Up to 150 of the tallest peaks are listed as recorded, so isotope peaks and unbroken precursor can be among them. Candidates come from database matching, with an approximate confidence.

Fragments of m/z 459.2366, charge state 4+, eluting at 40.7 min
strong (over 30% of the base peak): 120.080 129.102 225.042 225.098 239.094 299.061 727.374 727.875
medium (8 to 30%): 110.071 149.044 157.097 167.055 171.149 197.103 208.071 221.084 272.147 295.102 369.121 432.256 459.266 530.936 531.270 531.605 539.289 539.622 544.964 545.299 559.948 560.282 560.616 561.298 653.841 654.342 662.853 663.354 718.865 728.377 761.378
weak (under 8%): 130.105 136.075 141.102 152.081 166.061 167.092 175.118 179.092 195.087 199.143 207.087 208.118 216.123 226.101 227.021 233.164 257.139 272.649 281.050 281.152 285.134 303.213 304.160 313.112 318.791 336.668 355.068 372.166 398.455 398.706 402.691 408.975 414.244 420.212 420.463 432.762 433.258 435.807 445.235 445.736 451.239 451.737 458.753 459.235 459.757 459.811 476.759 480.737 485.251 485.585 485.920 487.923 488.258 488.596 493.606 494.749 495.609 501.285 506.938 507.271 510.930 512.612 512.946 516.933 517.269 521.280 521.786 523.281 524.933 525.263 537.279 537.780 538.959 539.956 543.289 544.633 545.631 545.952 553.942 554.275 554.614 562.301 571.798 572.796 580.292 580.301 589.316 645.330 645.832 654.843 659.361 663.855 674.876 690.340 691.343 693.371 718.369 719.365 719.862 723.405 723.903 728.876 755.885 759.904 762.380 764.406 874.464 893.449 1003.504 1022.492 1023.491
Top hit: GVSHFFRELAEEKRE 99%
Mods: none; Protein match: Ferritin light chain (FTL, P02792); Taxon: Homo sapiens; Order not shown by the fragments: G1-V2, R14-E15
Explained peaks: imm. H at 110.07, imm. F at 120.08, a2 at 129.10, a2 isotope at 130.11, b2 at 157.10, SH-CO internal at 197.10, SH-H2O internal at 207.09, y3-NH3(2+) at 208.12, SH internal at 225.10, SH internal isotope at 226.10, HF-CO internal at 257.14, y4-H2O(2+) at 272.15, y4-H2O(2+) isotope at 272.65, y4(2+) at 281.15, HF internal at 285.13, y2 at 304.16, y5-H2O(2+) at 336.67, SHF internal at 372.17, y12(4+) at 398.46, y12(4+) isotope at 398.71, y3-H2O at 414.24, y13(4+) at 420.21, y13(4+) isotope at 420.46, y3 at 432.26, y3 isotope at 433.26, prec(4+) at 459.24, b8(2+) at 480.74, y11(3+) at 485.25, y11(3+) isotope at 485.59, y11(3+) 2nd isotope at 485.92, b13(3+) at 510.93, y12(3+) at 530.94, y12(3+) isotope at 531.27, y12(3+) 2nd isotope at 531.61, b9(2+) at 537.28, b9(2+) isotope at 537.78, y4-H2O at 543.29, y13(3+) at 559.95, y13(3+) isotope at 560.28, y13(3+) 2nd isotope at 560.62, y4 at 561.30, y4 isotope at 562.30, y9-NH3(2+) at 571.80, b10(2+) at 572.80, y9(2+) at 580.30, y10-NH3(2+) at 645.33, y10-NH3(2+) isotope at 645.83, y10(2+) at 653.84, y10(2+) isotope at 654.34, y10(2+) 2nd isotope at 654.84, y5 at 690.34, y5 isotope at 691.34, y11-H2O(2+) at 718.37, y11-NH3(2+) at 718.87, y11-NH3(2+) isotope at 719.37, y11-NH3(2+) 2nd isotope at 719.86, y11(2+) at 727.37, y11(2+) isotope at 727.88, y11(2+) 2nd isotope at 728.38, y11(2+) 3rd isotope at 728.88, y6 at 761.38, y6 isotope at 762.38, y7 at 874.46, y8 at 1003.50

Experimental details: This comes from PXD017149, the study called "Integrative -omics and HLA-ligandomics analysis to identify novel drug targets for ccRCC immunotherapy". The sample was obtained from Homo sapiens. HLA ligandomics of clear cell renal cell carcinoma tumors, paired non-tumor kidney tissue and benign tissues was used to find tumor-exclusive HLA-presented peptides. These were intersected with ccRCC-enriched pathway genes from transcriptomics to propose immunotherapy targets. The sample: material: tumor tissue; clinical group: clear cell renal cell carcinoma; extract: HLA class II peptides (Tü39 and L243 immunoprecipitation). Enzyme: none (no digestion step). Acquisition: HCD on LTQ Orbitrap.